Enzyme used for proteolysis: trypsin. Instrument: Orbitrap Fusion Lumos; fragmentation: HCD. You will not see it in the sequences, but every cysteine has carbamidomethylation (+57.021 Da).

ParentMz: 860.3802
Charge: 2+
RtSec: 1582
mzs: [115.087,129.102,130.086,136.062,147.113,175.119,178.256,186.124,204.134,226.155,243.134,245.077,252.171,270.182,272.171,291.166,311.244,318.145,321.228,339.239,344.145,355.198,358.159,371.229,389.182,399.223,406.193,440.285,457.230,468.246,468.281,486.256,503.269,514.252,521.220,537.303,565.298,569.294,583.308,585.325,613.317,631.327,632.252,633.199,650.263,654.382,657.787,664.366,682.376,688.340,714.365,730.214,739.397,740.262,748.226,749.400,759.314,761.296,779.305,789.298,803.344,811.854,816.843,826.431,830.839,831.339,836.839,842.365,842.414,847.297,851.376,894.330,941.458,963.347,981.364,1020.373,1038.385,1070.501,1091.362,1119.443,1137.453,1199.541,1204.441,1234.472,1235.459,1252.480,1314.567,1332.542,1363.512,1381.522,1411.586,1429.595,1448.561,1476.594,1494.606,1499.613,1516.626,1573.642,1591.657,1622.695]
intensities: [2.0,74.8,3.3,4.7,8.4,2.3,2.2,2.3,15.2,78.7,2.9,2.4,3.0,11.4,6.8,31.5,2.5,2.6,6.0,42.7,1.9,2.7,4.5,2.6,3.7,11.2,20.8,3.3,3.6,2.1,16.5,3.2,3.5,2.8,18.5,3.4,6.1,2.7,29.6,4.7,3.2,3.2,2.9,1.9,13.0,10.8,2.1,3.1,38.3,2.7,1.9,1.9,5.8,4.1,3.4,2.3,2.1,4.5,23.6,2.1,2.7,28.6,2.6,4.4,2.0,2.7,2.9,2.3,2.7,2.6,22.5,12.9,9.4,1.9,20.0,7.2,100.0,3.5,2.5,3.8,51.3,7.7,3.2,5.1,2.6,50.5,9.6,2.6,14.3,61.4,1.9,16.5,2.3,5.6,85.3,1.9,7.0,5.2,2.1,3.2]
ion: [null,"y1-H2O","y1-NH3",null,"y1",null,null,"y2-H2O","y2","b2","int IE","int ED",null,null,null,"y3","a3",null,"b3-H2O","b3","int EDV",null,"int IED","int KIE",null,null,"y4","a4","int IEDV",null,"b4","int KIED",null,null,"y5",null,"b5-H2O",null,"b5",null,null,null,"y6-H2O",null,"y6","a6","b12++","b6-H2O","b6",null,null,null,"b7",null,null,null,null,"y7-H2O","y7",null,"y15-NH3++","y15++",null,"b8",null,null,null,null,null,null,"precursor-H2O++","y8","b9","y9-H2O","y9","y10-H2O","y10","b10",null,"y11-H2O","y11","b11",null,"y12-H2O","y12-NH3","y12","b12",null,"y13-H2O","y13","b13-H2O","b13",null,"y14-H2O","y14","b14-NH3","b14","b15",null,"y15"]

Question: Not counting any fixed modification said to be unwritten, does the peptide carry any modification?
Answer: The answer is no.

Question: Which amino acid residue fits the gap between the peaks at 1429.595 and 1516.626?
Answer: It works out to 87.031, which fits serine (S) (residue mass 87.032).

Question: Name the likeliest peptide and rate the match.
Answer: PKIEDVGSDEEDDSGK
Match probability: 0.99

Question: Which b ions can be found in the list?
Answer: b2, b3, b4, b5, b6, b7, b8, b9, b10, b11, b12, b13, b14 and b15.